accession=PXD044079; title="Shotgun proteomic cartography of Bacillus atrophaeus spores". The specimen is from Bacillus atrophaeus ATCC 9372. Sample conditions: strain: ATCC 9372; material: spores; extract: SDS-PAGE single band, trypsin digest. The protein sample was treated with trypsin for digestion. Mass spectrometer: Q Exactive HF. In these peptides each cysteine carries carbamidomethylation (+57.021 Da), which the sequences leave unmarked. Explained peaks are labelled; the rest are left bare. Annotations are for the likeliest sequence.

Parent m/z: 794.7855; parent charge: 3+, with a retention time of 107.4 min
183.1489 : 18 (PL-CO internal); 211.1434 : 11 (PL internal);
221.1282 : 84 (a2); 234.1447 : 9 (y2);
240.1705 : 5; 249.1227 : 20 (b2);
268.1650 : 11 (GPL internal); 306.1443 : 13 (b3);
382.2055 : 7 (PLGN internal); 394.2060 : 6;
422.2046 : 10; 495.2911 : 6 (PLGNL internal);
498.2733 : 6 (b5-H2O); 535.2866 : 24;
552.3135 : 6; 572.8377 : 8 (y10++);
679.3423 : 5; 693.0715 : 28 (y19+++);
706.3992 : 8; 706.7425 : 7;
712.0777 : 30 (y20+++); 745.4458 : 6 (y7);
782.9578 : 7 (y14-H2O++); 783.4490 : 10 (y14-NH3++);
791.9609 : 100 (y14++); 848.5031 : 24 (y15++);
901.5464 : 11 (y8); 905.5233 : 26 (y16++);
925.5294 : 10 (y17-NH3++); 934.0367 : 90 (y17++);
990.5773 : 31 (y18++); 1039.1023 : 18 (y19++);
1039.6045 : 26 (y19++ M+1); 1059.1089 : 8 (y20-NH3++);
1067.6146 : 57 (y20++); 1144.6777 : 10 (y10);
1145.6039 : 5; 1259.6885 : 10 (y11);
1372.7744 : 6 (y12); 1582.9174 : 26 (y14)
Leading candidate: TFGPLGNLPLIDKDRPTLSLSK 99%
Mods: none
Backbone bonds with an ion: 13 of 21
Protein: Bifunctional cytochrome P450/NADPH--P450 reductase (BATR1942_01195, A0ABN3Z921)
Protein positions: 12-33
Species: Bacillus atrophaeus
Precursor neutral mass: 2381.335 Da
Order not fixed by the main ion series: T1-F2, P9-L10, K13-D14, P16-L20, S21-K22